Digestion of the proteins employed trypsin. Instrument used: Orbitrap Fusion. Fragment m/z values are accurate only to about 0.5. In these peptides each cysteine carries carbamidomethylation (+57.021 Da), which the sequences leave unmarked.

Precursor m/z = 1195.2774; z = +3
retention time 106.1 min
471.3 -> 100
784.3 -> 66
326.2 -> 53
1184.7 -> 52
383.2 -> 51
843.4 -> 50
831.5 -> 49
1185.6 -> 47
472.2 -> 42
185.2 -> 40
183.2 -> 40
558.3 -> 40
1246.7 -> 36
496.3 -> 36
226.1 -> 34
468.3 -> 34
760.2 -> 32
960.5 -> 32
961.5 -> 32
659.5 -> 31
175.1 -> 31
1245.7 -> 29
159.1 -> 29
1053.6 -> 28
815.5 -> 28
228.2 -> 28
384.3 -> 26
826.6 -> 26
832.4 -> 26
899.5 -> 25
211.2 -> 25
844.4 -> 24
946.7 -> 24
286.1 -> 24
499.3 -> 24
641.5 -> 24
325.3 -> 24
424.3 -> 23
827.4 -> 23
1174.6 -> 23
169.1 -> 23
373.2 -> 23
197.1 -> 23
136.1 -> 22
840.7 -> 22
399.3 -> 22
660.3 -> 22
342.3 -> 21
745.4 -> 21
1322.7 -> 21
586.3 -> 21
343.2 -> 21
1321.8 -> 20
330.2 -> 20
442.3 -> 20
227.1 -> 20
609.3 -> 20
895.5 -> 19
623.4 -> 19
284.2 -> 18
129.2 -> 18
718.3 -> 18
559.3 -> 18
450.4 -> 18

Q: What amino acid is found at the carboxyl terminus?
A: Lysine, K.

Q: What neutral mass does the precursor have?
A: Multiplying (m/z − 1.00728) by 3 gives a neutral mass of 3582.810 Da.

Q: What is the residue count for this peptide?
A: The peptide is 34 residues long.

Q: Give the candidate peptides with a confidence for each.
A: WAEVHGYPLMPIDGILVGTAAM(+15.99)ATLEATTSPQVK
Confidence: near certain
Also possible: -

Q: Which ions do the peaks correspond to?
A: 129.2 -> y1-H2O, 136.1 -> imm(Y), 159.1 -> imm(W), 228.2 -> y2-H2O, 330.2 -> y6 2+, 471.3 -> y4, 472.2 -> y4 isotope, 558.3 -> y5, 559.3 -> y5 isotope, 623.4 -> y12 2+ or b5, 641.5 -> b11 2+, 659.5 -> y6, 831.5 -> y8, 832.4 -> y8 isotope, 840.7 -> b15 2+, 843.4 -> b7, 844.4 -> b7 isotope, 946.7 -> b17 2+, 960.5 -> y9, 1053.6 -> b9, 1174.6 -> y11, 1184.7 -> b10, 1185.6 -> b10 isotope, 1245.7 -> y12, 1322.7 -> y26 2+

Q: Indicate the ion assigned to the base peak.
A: The peak at m/z 471.3 is the ion y4, which here means the last 4 residues (PQVK), charge 1+.

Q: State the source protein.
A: Fatty acid synthase (MSMEI_4637, I7GCU8), residues 629 to 662.

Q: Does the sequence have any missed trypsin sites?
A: Count: 0.

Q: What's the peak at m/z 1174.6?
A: The ion observed at m/z 1174.6 is y11. It represents the last 11 residues (TLEATTSPQVK), charge 1+.